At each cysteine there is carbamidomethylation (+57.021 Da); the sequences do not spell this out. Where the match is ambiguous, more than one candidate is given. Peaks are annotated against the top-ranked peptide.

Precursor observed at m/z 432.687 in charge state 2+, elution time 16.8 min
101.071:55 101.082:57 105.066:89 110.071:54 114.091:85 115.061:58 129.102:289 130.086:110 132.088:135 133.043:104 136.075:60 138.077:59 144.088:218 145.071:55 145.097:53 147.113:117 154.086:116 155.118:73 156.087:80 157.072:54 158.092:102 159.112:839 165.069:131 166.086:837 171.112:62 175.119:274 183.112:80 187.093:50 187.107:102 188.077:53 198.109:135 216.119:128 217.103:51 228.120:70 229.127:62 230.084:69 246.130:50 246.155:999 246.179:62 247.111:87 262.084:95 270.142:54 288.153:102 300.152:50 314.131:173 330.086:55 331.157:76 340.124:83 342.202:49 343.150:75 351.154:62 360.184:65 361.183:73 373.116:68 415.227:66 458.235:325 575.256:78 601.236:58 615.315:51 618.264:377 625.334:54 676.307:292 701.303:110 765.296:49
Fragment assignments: 133.043: imm C(cam) | 158.092: y1-NH3 | 175.119: y1 | 183.112: b2-CH4SO | 229.127: y2-NH3 | 246.155: y2 | 247.111: b2 | 361.183: y3 | 373.116: int(CPD) | 458.235: y4 | 601.236: y5-NH3 | 618.264: y5 | 701.303: y6-CH4SO | 765.296: y6
Assignment: VM[+15.9949]CPDAR
ID confidence: 99%
Other possibilities: n/a
Theoretical neutral mass: 863.3630 Da | Explained intensity: 32% | Protein: Progranulin (GRN, P28799) | Residues: 206-212 | Taxon: Homo sapiens

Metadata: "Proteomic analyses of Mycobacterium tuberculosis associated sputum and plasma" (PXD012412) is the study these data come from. The study's record names Mycobacterium tuberculosis and Homo sapiens. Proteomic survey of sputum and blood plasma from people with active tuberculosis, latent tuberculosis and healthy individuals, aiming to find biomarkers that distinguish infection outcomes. The sample: extract: FASP tryptic digest. The enzyme used for digestion was trypsin. The mass spectrometer used was Q Exactive, with HCD as the fragmentation method.